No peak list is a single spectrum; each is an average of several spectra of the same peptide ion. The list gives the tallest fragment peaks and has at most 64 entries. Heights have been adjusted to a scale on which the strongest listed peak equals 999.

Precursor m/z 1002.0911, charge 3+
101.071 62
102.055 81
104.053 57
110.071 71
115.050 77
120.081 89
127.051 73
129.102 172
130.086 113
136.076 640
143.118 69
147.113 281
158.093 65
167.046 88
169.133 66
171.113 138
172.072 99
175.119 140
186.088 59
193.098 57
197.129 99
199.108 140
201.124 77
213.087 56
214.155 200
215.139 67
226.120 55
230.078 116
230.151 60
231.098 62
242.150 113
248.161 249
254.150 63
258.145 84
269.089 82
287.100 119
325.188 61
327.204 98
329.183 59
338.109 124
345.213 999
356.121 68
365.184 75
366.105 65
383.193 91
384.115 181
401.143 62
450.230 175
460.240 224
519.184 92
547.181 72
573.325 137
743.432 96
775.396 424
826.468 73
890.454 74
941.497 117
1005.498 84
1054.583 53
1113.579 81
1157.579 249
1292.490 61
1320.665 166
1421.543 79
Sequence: GGDGNYGYNAATEEYGNMIDM[Oxidation]GILDPTK + a sodium ion in place of a proton (+21.982 Da) (site open), probability 98%
From protein: Chaperonin GroEL (groEL, P0A6F5)
Position in protein: 471-498
Annotation: immonium E 102.055 | immonium M 104.053 | b2 115.050 | y1-18 129.102 | y1-17 130.086 | immonium Y 136.076 | int. GI-28 143.118 | y1 147.113 | int. NA-28 158.093 | int. GI 171.113 | int. GN 172.072 | int. NA 186.088 | int. PT 199.108 | int. DP 213.087 | b3 230.078 | y2-18 230.151 | y2 248.161 | b4-18 269.089 | b4 287.100 | y3-18 327.204 | y3 345.213 | b5-17 384.115 | b5 401.143 | y4 460.240 | b6-17 547.181 | y5 573.325 | y7 743.432 | y8-64 826.468 | y9-64 941.497 | y9 1005.498 | y10-64 1054.583 | b13 1292.490 | b14 1421.543

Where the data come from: Sample source (organism): Escherichia coli. Note that fragmentation was by HCD.